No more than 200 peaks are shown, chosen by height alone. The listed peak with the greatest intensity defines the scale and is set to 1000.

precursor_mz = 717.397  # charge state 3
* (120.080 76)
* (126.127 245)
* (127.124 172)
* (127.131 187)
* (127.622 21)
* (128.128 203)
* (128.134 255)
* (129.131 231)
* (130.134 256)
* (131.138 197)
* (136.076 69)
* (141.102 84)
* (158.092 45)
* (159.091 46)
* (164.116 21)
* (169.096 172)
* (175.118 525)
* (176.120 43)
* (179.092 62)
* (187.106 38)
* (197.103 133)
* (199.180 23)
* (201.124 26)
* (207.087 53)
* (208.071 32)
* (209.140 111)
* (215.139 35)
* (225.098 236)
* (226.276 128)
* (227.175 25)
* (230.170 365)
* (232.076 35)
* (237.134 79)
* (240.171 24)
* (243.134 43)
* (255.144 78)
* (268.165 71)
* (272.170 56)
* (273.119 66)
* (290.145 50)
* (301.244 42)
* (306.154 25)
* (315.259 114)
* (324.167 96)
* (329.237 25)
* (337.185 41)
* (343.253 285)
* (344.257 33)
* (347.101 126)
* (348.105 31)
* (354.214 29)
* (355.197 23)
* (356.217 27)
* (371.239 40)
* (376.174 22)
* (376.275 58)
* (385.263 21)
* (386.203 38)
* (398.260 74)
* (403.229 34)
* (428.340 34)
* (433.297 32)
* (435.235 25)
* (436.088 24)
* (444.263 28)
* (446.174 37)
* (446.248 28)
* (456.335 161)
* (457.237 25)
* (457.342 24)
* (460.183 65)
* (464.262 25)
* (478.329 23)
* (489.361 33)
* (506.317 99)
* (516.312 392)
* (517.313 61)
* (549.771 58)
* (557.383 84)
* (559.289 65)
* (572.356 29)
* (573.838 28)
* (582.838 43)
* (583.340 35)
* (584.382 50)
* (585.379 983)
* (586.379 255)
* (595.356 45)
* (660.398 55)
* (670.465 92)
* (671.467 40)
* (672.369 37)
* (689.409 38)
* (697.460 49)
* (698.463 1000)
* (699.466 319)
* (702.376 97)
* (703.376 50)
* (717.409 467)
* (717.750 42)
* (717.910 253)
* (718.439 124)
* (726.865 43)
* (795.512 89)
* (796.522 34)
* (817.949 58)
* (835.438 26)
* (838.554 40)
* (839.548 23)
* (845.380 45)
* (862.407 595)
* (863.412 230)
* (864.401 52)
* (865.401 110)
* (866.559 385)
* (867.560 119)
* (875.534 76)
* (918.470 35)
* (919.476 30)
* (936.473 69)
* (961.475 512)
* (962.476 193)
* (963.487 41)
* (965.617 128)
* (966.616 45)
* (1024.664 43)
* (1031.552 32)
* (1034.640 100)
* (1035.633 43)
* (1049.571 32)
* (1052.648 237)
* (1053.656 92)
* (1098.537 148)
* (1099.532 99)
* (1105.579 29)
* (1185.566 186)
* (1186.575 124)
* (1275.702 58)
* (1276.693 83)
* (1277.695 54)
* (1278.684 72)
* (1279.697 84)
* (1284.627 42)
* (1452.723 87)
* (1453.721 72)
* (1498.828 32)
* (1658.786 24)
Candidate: [TMT6plex]-LLEIPAVSHVC[Carbamidomethyl]ADLLDR
Reliability: 0.99
Mods: a TMT 6/10/11-plex tag on the N-terminus and carbamidomethylation on C11; Elemental formula: C92[13C]4H161N24[15N]O28S; Theoretical neutral mass: 2149.1768 Da; Protein: Zinc finger and BTB domain-containing protein 7A (ZBTB7A, O95365); Species: Homo sapiens; Precursor neutral mass: 2149.169 Da; Residues the ladder does not order: A12-D13
Peak identities: 698.463 b4; 585.379 b3; 862.407 y7; 175.118 y1; 961.475 y8; 516.312 y4; 866.559 b6; 230.170 intact tag; 699.466 b4 iso1; 343.253 b1; 130.134 reporter; 586.379 b3 iso1; 128.134 reporter; 126.127 reporter; 1052.648 b8; 225.098 internal SH; 129.131 reporter; 863.412 y7 iso1; 128.128 reporter; 131.138 reporter; 962.476 y8 iso1; 127.131 reporter; 1185.566 y10; 169.096 internal PA; 127.124 reporter; 456.335 b2; 1098.537 y9; 197.103 internal SH-CO; 965.617 b7; 347.101 internal C[Carbamidomethyl]AD; 1186.575 y10 iso1; 867.560 b6 iso1; 315.259 a1; 209.140 internal HV-CO; 1034.640 b8-H2O; 1099.532 y9 iso1; 702.376 y6; 324.167 internal VSH; 1053.656 b8 iso1; 670.465 a4; 795.512 b5; 1452.723 y13; 141.102 internal PA-CO; 557.383 a3; 237.134 internal HV; 1453.721 y13 iso1; 268.165 internal PAV; 273.119 y2-NH3; 460.183 internal C[Carbamidomethyl]ADL; 517.313 y4 iso1; 549.771 y9++; 207.087 internal SH-H2O; 290.145 y2; 703.376 y6 iso1; 845.380 y7-NH3; 966.616 b7 iso1; 595.356 b9++; 158.092 y1-NH3; 176.120 y1 iso1; 243.134 internal LE; 726.865 y13++; 1024.664 a8; 1284.627 y11; 963.487 y8 iso2; 838.554 a6; 671.467 a4 iso1; 187.106 internal VS; 386.203 y3-NH3; 232.076 internal C[Carbamidomethyl]A; 215.139 internal LE-CO; 403.229 y3; 796.522 b5 iso1; 428.340 a2; 344.257 b1 iso1; 348.105 internal C[Carbamidomethyl]AD iso1; 356.217 internal LEI; 227.175 internal LL; 306.154 internal VSH-H2O; 457.342 b2 iso1; 199.180 internal LL-CO; 355.197 internal PAVS

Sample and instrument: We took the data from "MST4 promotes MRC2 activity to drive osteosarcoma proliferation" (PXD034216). Species: Homo sapiens. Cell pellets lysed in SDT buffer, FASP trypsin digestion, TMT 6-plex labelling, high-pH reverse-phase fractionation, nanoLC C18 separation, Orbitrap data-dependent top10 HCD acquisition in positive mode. Sample details: strain: SaOS-2; material: osteosarcoma cells; tmt mix: MST4 overexpression and empty vector control, three replicates each. Protease: trypsin. Spectra were recorded on Orbitrap Fusion using HCD fragmentation.